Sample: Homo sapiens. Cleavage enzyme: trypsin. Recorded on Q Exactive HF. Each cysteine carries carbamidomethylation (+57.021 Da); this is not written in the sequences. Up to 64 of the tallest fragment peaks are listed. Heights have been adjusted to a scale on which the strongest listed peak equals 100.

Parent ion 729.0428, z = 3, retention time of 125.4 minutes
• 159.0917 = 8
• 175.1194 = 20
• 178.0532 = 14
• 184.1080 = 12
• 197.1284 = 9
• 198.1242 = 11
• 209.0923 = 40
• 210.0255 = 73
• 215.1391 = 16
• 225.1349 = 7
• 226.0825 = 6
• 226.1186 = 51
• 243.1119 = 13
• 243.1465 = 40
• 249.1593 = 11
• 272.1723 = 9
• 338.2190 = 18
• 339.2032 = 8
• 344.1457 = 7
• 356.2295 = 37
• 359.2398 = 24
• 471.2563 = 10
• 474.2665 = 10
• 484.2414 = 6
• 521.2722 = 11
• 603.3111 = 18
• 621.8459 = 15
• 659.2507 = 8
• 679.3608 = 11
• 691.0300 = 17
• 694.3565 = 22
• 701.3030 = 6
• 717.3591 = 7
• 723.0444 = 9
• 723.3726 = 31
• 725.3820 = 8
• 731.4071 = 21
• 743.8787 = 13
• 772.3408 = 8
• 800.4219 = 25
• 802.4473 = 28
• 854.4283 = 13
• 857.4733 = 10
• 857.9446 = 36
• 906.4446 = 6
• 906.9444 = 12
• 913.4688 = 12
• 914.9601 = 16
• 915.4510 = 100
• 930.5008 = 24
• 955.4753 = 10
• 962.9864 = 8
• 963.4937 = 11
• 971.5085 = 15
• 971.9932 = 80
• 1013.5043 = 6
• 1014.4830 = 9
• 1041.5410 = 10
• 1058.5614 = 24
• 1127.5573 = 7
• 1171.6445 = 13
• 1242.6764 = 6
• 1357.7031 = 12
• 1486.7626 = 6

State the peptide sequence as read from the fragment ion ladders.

Precursor neutral mass is 2184.107 Da (m/z 729.0428, charge state 3+).

y fragments, read from the C-terminus, starting with one water and one proton (19.018):
y1 175.1194: +156.1016 = R
y3 359.2398: +184.1204 = a gap that may be A + L/I (this step gives no order)
y4 474.2665: +115.0267 = D
y5 603.3111: +129.0446 = E
y6 731.4071: +128.0960 = K
y7 802.4473: +71.0402 = A
y8 930.5008: +128.0535 = Q
y9 1058.5614: +128.0606 = Q
y10 1171.6445: +113.0831 = L/I
y11 1242.6764: +71.0319 = A
y12 1357.7031: +115.0267 = D
y13 1486.7626: +129.0595 = E
How far from the last y ion to MH+? 698.35 = a gap of unknown composition

b ions read from the N-terminal end; the starting point is a proton (1.007):
b2 243.1465: +242.1392 = a gap that may be E + L/I, or K + N (this step gives no order)
b3 356.2295: +113.0830 = L/I
b4 471.2563: +115.0268 = possibly D
b ion 1014.4830: +543.2267 = a gap of unknown composition
b ion 1127.5573: +113.0743 = L/I

Across the two ladders, b 471.2563 to the complement of y 1486.7626: 228.10 = a gap that may be D + L/I, or E + V, or M + P, or N + N (this step gives no order)

Sequence with mass gaps: [242.1392 Da]L[115.0268 Da][228.10 Da]EDALQQAKED[184.1204 Da]R. I and L are not distinguished.

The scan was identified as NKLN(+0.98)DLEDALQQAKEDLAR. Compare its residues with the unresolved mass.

242.1392 = NK (calculated 242.138)
115.0268 = N(+0.98) (calculated 115.027)
228.10 = DL (calculated 228.111)
184.1204 = LA (calculated 184.121)
The whole peptide comes to 2184.102 Da, against 2184.107 measured.

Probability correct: 0.99
Fragment annotation: 175.1194 y1, 359.2398 y3, 474.2665 y4, 603.3111 y5, 731.4071 y6, 802.4473 y7, 930.5008 y8, 1058.5614 y9, 1171.6445 y10, 1242.6764 y11, 621.8459 y11^2, 1357.7031 y12, 679.3608 y12^2, 1486.7626 y13, 743.8787 y13^2, 800.4219 y14^2, 857.9446 y15^2, 915.4510 y16^2, 971.9932 y17^2, 691.0300 y18^3, 243.1465 b2, 356.2295 b3, 471.2563 b4, 1014.4830 b9, 1127.5573 b10, 913.4688 y8-NH3, 1041.5410 y9-NH3, 521.2722 y9-NH3^2, 906.4446 y16-H2O^2, 906.9444 y16-NH3^2, 962.9864 y17-H2O^2, 225.1349 b2-H2O, 226.1186 b2-NH3, 338.2190 b3-H2O, 339.2032 b3-NH3, 723.0444 prec-H2O^3, 723.3726 prec-NH3^3, 344.1457 int(LN(+0.98)D), 963.4937 y17-H2O^2+i